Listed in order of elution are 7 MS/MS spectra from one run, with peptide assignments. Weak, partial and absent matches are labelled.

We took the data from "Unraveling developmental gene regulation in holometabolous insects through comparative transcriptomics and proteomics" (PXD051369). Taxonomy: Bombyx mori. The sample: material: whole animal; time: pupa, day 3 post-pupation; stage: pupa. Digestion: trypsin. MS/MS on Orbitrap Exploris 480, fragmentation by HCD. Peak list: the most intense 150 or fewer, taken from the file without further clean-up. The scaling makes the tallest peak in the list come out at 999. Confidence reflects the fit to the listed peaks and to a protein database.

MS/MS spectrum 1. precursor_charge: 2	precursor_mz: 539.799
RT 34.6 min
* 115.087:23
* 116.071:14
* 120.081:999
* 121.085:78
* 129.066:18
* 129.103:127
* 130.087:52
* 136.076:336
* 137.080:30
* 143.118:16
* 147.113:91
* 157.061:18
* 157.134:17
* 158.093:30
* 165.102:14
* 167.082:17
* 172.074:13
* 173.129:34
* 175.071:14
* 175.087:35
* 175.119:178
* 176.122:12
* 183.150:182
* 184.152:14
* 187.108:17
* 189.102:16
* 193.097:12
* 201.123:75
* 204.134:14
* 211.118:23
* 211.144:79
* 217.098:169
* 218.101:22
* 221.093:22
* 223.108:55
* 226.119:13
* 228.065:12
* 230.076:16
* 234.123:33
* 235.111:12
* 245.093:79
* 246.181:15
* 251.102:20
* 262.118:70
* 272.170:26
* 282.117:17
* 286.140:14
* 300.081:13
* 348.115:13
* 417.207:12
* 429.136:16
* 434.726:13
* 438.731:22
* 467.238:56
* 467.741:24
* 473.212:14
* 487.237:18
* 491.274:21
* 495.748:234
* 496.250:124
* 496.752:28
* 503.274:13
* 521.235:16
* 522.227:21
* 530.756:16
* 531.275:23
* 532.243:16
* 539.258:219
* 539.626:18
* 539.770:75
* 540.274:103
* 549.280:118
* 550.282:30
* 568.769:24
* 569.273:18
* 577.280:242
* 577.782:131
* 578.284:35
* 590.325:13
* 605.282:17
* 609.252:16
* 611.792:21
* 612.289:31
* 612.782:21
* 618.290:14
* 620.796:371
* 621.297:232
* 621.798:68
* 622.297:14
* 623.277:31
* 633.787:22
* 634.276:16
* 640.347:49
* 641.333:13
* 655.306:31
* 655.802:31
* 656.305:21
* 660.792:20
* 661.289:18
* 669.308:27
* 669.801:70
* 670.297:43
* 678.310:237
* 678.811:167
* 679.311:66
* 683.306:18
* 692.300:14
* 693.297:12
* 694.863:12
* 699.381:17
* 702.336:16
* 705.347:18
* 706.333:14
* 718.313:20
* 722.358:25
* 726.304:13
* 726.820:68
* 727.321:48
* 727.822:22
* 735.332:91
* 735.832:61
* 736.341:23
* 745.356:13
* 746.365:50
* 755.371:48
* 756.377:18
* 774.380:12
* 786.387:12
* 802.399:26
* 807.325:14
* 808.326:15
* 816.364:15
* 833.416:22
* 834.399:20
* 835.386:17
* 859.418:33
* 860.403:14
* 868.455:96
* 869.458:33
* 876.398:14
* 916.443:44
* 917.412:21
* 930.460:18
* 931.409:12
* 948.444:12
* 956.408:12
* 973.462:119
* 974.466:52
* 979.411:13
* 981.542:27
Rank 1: PIIDHEQVK (0.90)
Fragment assignments: 147.113 y1 | 246.181 y2 | 503.274 y4 | 640.347 y5 | 755.371 y6 | 868.455 y7 | 434.726 y7 2+ | 981.542 y8 | 491.274 y8 2+ | 211.144 b2 | 705.347 b6 | 833.416 b7 | 417.207 b7 2+ | 129.103 y1-H2O | 130.087 y1-NH3 | 183.150 a2 | 531.275 precursor-NH3 2+ | 184.152 a2 isotope | 756.377 y6 isotope | 869.458 y7 isotope

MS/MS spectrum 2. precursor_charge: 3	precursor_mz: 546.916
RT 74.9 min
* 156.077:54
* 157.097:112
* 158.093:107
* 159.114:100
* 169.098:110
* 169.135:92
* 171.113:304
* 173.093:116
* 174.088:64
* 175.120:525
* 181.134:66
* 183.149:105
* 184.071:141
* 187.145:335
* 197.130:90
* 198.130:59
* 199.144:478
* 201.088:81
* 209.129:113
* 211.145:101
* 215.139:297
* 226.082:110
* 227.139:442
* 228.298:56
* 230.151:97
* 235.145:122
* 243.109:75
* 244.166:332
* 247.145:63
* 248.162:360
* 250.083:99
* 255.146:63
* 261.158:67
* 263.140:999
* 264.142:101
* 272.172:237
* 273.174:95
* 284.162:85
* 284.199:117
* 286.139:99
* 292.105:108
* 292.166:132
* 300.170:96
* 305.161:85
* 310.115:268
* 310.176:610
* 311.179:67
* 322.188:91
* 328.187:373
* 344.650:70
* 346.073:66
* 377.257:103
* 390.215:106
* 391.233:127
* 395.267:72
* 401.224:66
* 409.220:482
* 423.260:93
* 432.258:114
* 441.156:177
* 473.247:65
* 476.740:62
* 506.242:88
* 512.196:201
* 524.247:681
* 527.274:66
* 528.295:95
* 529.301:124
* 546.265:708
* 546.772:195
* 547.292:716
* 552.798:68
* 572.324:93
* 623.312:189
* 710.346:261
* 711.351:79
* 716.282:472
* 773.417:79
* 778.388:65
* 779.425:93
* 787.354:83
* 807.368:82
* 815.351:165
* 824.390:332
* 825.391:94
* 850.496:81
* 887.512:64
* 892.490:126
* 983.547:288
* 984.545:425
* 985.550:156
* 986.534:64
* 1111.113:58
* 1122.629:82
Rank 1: GDHMAFGVNSVDSFR (0.99)
Fragment assignments: 175.120 y1 | 322.188 y2 | 409.220 y3 | 524.247 y4 | 623.312 y5 | 710.346 y6 | 824.390 y7 | 310.115 b3 | 441.156 b4 | 512.196 b5 | 716.282 b7 | 815.351 b8 | 158.093 y1-NH3 | 305.161 y2-NH3 | 807.368 y7-NH3 | 292.105 b3-H2O | 787.354 a8 | 711.351 y6 isotope | 825.391 y7 isotope

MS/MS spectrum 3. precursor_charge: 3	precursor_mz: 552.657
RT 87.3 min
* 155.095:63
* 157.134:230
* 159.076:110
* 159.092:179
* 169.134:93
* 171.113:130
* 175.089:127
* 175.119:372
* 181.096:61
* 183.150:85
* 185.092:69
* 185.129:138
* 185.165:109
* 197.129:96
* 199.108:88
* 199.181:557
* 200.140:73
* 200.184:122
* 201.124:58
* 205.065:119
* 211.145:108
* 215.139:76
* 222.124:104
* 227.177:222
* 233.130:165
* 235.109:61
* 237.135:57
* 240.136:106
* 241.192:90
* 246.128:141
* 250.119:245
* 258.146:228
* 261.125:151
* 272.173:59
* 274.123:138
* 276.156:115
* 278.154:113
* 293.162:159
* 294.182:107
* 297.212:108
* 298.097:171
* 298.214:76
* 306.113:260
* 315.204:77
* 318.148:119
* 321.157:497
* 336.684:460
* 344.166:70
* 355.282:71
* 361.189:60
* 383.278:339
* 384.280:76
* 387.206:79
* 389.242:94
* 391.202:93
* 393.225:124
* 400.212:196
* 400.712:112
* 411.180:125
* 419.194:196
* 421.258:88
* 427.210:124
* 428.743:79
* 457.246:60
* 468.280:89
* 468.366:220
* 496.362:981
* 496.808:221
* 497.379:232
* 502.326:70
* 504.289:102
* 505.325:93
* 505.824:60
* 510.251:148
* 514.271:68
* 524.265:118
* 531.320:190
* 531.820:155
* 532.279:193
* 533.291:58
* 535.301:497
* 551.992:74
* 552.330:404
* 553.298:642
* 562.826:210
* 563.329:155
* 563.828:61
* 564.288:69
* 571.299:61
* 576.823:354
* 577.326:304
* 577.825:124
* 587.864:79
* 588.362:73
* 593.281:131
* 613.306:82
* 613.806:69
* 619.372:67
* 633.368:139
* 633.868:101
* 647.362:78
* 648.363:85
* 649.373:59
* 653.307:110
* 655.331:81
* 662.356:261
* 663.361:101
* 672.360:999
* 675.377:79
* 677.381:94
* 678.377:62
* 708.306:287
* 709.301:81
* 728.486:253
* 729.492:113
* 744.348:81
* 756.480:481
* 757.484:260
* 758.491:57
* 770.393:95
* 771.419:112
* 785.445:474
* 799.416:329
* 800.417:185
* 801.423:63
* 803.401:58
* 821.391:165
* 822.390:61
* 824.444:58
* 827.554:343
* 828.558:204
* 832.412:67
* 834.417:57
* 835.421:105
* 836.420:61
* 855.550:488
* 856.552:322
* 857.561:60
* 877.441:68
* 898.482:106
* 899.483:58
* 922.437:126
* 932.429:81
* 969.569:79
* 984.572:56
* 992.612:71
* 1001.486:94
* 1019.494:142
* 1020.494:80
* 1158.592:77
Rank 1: RLLIPYVHC(cam)ILEK with an M+2 precursor (0.99)
Fragment assignments: 276.156 y2 | 389.242 y3 | 502.326 y4 | 662.356 y5 | 799.416 y6 | 400.212 y6 2+ | 898.482 y7 | 1158.592 y9 | 383.278 b3 | 496.362 b4 | 297.212 b5 2+ | 756.480 b6 | 855.550 b7 | 992.612 b8 | 496.808 b8 2+ | 576.823 b9 2+ | 633.368 b10 2+ | 258.146 y2-H2O | 391.202 y6-H2O 2+ | 355.282 a3 | 468.366 a4 | 728.486 a6 | 827.554 a7 | 551.992 precursor 3+ | 387.206 internal C(cam)IL | 411.180 internal HC(cam)I | 510.251 internal VHC(cam)I | 524.265 internal HC(cam)IL | 384.280 b3 isotope | 400.712 y6 2+ isotope | 552.330 precursor 3+ isotope | 577.326 b9 2+ isotope | 577.825 b9 2+ 2nd isotope | 633.868 b10 2+ isotope | 663.361 y5 isotope | 729.492 a6 isotope | 757.484 b6 isotope | 758.491 b6 2nd isotope | 800.417 y6 isotope | 801.423 y6 2nd isotope | 828.558 a7 isotope | 856.552 b7 isotope | 857.561 b7 2nd isotope | 899.483 y7 isotope

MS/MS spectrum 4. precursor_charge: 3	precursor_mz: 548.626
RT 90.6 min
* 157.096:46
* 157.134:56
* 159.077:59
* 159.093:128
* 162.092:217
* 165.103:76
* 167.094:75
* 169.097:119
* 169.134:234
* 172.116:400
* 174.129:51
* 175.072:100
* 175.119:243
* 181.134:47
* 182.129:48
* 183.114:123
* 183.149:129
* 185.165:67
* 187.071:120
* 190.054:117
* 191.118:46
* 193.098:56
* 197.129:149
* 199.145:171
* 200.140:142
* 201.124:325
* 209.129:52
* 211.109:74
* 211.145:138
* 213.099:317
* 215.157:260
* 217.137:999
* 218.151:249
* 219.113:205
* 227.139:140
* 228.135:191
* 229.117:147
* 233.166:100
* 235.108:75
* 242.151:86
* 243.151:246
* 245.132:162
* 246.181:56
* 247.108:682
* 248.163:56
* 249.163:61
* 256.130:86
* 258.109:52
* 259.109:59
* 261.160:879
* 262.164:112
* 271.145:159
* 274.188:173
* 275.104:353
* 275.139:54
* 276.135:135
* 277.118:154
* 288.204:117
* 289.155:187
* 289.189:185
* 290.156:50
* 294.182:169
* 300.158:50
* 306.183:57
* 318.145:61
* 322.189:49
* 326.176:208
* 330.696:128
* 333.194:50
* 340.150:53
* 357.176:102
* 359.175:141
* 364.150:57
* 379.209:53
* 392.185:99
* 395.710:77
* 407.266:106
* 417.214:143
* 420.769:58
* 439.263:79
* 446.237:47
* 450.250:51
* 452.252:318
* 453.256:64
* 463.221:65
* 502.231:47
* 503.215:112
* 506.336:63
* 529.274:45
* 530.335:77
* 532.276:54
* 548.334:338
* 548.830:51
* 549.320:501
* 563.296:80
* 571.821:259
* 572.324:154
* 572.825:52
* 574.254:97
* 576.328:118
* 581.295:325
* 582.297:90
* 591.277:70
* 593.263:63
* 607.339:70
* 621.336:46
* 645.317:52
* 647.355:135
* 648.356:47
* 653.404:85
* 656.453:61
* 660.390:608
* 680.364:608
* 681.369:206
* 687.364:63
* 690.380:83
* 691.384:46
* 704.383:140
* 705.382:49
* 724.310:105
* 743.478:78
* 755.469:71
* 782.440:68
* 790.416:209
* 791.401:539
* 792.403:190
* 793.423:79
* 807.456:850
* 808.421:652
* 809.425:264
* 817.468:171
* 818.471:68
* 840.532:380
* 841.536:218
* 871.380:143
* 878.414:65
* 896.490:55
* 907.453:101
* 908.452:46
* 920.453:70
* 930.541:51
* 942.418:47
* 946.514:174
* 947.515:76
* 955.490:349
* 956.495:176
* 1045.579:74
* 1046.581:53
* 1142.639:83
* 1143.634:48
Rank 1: MIADAPVEIQHIIH(cam) (0.75)
Fragment assignments: 213.099 y1 | 439.263 y3 | 576.328 y4 | 704.383 y5 | 817.468 y6 | 946.514 y7 | 1045.579 y8 | 1142.639 y9 | 571.821 y9 2+ | 607.339 y10 2+ | 245.132 b2 | 502.231 b5 | 687.364 y5-NH3 | 217.137 a2 | 572.324 y9 2+ isotope | 572.825 y9 2+ 2nd isotope | 705.382 y5 isotope | 818.471 y6 isotope | 947.515 y7 isotope | 1046.581 y8 isotope | 1143.634 y9 isotope

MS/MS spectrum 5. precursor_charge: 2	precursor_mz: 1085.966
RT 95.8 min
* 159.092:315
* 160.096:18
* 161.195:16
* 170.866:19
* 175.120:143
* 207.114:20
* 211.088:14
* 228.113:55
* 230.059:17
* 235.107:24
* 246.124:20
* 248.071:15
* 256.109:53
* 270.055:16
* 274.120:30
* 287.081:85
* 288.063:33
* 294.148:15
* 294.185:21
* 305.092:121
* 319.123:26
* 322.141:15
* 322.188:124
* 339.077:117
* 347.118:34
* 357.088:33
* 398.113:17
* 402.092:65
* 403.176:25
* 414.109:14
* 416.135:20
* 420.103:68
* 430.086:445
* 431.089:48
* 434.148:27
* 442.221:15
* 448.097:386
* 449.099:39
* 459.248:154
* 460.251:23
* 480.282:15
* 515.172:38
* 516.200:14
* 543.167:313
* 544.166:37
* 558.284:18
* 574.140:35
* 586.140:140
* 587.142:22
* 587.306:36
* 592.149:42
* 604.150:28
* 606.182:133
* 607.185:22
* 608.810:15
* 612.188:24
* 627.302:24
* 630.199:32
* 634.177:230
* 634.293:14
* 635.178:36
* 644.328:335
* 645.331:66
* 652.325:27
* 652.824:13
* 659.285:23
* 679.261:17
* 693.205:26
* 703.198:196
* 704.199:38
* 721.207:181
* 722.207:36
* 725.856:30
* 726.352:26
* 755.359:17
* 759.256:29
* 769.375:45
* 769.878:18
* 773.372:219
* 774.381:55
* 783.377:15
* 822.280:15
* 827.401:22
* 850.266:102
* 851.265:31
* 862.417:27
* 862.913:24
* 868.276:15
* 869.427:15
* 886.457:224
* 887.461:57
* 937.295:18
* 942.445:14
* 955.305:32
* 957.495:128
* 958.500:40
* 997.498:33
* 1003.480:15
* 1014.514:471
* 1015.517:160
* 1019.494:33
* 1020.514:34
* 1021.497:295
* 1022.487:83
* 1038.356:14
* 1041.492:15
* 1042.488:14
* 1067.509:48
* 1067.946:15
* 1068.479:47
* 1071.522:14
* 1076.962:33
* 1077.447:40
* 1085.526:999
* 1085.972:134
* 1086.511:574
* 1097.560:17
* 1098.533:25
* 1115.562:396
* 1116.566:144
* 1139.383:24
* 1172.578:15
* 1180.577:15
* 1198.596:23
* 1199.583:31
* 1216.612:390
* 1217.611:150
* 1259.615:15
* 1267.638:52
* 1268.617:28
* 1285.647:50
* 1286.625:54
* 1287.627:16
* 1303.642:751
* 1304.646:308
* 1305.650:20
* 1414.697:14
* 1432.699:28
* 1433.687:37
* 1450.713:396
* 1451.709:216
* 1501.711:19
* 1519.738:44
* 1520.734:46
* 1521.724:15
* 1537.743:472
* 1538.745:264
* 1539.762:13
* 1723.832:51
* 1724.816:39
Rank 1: no reliable match

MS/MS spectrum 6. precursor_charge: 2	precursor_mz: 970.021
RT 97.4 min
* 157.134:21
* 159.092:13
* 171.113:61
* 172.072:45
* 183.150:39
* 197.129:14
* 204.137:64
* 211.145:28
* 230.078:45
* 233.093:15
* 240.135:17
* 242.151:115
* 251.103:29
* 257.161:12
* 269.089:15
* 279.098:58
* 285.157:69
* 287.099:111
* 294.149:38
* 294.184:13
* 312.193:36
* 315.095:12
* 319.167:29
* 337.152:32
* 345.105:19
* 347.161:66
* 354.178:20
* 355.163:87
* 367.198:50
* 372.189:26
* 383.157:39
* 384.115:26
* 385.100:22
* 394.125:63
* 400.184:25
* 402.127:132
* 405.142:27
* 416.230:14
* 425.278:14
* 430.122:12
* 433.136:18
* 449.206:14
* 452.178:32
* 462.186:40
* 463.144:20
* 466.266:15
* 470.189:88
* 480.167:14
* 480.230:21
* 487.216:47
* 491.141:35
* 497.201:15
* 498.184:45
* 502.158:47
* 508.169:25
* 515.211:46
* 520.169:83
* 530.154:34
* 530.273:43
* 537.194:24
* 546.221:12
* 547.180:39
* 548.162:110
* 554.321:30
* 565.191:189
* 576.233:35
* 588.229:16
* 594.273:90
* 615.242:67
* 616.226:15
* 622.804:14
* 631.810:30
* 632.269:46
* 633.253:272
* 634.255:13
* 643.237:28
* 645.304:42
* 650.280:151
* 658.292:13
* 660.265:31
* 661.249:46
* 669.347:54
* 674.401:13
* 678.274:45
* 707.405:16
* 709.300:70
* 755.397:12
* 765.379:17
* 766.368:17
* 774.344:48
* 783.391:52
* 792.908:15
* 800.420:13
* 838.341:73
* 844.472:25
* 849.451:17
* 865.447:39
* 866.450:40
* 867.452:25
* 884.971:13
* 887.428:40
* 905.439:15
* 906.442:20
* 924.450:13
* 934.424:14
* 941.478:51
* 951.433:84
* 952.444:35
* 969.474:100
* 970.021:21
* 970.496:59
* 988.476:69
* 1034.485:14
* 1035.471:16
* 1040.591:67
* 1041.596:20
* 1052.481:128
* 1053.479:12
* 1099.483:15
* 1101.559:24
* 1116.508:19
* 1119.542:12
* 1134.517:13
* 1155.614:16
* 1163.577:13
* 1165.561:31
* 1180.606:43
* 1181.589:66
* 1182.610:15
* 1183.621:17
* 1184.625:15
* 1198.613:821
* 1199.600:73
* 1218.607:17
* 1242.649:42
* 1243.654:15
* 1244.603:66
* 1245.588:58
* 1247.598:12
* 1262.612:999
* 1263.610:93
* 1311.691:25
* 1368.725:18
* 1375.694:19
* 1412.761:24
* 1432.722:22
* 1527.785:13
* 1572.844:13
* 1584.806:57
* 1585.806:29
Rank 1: GIAIGN(deam)GLSDPVHQLVYGK (0.55)
Fragment assignments: 204.137 y2 | 367.198 y3 | 466.266 y4 | 707.405 y6 | 844.472 y7 | 1040.591 y9 | 1155.614 y10 | 1242.649 y11 | 1412.761 y13 | 1527.785 y14 | 1584.806 y15 | 792.908 y15 2+ | 849.451 y16 2+ | 884.971 y17 2+ | 171.113 b2 | 242.151 b3 | 1572.844 b16 | 755.397 y14-H2O 2+ | 970.021 precursor 2+ | 1041.596 y9 isotope | 1243.654 y11 isotope | 1585.806 y15 isotope

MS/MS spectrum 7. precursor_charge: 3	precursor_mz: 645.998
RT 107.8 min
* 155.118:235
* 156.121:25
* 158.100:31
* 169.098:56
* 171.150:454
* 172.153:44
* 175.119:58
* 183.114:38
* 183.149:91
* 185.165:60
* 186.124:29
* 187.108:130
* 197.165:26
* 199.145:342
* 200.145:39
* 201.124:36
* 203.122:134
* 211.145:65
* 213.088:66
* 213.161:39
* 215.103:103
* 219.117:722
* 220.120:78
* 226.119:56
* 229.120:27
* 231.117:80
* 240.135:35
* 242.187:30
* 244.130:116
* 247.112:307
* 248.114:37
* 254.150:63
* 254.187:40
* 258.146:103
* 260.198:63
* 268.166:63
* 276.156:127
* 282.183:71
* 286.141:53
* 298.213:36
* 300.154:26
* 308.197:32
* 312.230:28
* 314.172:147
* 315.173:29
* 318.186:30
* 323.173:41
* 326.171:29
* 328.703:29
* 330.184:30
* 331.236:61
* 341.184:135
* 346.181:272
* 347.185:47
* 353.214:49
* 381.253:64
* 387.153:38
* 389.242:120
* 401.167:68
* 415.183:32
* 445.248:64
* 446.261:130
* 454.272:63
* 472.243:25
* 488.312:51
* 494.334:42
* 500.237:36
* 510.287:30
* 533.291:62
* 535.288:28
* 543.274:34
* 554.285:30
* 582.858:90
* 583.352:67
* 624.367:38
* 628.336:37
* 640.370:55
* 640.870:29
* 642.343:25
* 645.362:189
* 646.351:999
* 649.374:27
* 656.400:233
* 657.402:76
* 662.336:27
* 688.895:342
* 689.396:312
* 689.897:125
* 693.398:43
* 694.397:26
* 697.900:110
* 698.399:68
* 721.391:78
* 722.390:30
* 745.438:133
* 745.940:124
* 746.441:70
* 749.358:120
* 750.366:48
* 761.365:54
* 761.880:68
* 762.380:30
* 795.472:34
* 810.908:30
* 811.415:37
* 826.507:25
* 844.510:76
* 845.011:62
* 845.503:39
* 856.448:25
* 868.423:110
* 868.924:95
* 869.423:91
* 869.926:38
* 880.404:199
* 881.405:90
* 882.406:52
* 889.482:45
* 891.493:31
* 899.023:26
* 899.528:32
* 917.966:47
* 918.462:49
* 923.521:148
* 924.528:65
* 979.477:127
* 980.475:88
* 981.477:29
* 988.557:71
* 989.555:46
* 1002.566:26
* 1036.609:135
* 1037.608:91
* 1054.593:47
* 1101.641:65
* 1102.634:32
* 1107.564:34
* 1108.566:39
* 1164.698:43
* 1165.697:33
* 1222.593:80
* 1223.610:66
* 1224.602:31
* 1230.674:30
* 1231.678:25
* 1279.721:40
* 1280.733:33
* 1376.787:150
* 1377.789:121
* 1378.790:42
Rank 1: VVDVADIDKVMSEGLGMR with an M+2 precursor (0.99)
Fragment assignments: 175.119 y1 | 533.291 y5 | 662.336 y6 | 749.358 y7 | 880.404 y8 | 979.477 y9 | 1107.564 y10 | 554.285 y10 2+ | 1222.593 y11 | 761.365 y14 2+ | 810.908 y15 2+ | 868.423 y16 2+ | 917.966 y17 2+ | 199.145 b2 | 314.172 b3 | 1054.593 b10 | 171.150 a2 | 286.141 internal DVA | 300.154 internal ADI | 401.167 internal DVAD | 415.183 internal ADID | 472.243 internal DIDK | 172.153 a2 isotope | 315.173 b3 isotope | 750.366 y7 isotope | 811.415 y15 2+ isotope | 868.924 y16 2+ isotope | 869.423 y16 2+ 2nd isotope | 869.926 y16 2+ 3rd isotope | 881.405 y8 isotope | 882.406 y8 2nd isotope | 918.462 y17 2+ isotope | 980.475 y9 isotope | 981.477 y9 2nd isotope | 1108.566 y10 isotope